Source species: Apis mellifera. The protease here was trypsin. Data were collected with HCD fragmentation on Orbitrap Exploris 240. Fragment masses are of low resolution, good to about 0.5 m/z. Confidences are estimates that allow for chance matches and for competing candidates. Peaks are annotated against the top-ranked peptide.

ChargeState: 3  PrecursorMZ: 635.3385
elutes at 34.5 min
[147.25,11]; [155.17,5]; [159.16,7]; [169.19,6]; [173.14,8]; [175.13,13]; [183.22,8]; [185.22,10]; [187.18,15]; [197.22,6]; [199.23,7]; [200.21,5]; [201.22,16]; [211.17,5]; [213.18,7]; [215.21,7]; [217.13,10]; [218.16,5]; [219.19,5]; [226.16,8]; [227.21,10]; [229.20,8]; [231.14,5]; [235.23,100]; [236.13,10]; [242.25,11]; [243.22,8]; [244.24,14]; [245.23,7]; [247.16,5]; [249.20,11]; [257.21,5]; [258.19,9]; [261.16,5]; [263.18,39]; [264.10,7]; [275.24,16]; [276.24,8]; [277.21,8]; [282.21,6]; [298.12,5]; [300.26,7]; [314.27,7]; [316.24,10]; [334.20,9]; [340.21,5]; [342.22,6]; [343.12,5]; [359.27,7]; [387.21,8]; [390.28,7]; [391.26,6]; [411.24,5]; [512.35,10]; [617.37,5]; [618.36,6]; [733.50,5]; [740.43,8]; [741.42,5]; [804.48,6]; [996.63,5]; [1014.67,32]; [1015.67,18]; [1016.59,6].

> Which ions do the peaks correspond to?
y1 +K at 147.25, y2 +K at 275.24, y3 +D at 390.28, y6 +TEI at 733.50, y7 +A at 804.48, y9 +PL at 1014.67, b2 +DF at 263.18, b3 +A at 334.20, y2-NH3 at 258.19, y9-H2O at 996.63, b3-H2O at 316.24, a2 at 235.23, y9 M+1 at 1015.67

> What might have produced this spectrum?
DFAEGELKPLATEIDKK
P(correct): 99%

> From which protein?
Short-chain specific acyl-CoA dehydrogenase, mitochondrial (LOC411697, A0A7M7RA61), residues 42 to 58.

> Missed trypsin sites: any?
1; cleavage was missed after K16.

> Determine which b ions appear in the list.
b2 and b3.